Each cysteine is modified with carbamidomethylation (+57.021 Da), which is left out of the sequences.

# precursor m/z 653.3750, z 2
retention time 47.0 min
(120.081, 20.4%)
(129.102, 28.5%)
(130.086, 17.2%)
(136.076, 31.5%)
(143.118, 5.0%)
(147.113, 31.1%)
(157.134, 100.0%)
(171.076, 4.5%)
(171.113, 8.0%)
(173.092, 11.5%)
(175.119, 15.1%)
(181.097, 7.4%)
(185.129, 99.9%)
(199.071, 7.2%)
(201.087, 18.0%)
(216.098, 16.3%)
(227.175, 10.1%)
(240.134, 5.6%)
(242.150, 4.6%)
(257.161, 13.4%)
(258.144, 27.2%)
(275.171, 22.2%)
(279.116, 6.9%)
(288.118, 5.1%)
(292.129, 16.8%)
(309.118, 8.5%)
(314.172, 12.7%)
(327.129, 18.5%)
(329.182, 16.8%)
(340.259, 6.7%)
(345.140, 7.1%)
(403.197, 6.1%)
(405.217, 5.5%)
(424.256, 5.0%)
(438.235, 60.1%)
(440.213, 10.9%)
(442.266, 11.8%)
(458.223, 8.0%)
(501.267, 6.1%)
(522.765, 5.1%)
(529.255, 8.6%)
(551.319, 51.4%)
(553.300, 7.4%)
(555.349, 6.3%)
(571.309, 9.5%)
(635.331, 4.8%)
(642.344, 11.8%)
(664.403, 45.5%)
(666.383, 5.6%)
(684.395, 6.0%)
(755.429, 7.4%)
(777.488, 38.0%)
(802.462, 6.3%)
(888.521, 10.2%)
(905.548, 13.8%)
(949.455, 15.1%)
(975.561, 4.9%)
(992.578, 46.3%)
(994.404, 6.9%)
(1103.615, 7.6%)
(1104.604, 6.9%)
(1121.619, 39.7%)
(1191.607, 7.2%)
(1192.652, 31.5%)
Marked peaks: {"y1-H2O": 129.10, "y1-NH3": 130.09, "immonium Y": 136.08, "y1": 147.11, "a2": 157.13, "AE-CO internal": 173.09, "b2": 185.13, "AE internal": 201.09, "SQ internal": 216.10, "LL internal": 227.18, "QL internal": 242.15, "y2-H2O": 257.16, "y2-NH3": 258.14, "y2": 275.17, "AES internal": 288.12, "YQ internal": 292.13, "b3": 314.17, "ESQ-H2O internal": 327.13, "SQL internal": 329.18, "LLL internal": 340.26, "ESQ internal": 345.14, "y3": 438.24, "SQLL internal": 442.27, "ESQL internal": 458.22, "y4": 551.32, "b6": 642.34, "y5": 664.40, "b7": 755.43, "y6": 777.49, "y7-NH3": 888.52, "y7": 905.55, "y8": 992.58, "y9-H2O": 1103.62, "y9": 1121.62, "y10": 1192.65}
Peptide candidates:
1. LAESQLLLYQK (99%)
Chemical formula: C60H100N14O18
Monoisotopic mass: 1304.7340 Da
Share of listed intensity explained: 80%
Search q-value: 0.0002
Neutral mass: 1304.735 Da

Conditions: Protease: trypsin. Note that the data were acquired on Orbitrap Exploris 480 with HCD fragmentation.